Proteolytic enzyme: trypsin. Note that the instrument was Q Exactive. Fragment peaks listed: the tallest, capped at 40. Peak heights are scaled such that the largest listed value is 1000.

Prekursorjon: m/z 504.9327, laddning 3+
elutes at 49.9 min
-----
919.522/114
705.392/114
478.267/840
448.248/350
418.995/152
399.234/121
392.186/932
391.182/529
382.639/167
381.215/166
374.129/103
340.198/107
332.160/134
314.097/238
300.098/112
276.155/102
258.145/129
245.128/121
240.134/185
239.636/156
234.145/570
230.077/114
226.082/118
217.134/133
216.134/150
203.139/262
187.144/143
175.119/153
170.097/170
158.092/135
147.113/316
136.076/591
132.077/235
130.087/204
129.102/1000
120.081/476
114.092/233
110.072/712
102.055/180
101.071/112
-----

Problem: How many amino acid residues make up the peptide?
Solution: It has 13 residues.

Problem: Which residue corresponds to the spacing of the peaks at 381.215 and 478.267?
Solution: gap=97.052; residue=proline (P); residue mass=97.053

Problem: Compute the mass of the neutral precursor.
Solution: 1511.776 Da, obtained as 3 × (m/z − 1.00728).

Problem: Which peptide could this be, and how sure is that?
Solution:
1) NQDVHTINLPFSK - confident

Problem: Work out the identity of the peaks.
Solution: 147.113 y1, 234.145 y2, 381.215 y3, 478.267 y4, 239.636 y4^2+, 705.392 y6, 919.522 y8, 129.102 y1-H2O, 130.087 y1-NH3, 216.134 y2-H2O, 226.082 b2-NH3, 332.160 int PFS, 101.071 Q immonium, 110.072 H immonium, 120.081 F immonium

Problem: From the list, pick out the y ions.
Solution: y1, y2, y3, y4, y6 and y8.

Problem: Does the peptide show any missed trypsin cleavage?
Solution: No missed sites.

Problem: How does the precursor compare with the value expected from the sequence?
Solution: Computed m/z 504.9317, giving +2.0 ppm error.

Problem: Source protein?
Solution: Apolipoprotein B (APOB, A0A3Q2HRX3), residues 2057 to 2069.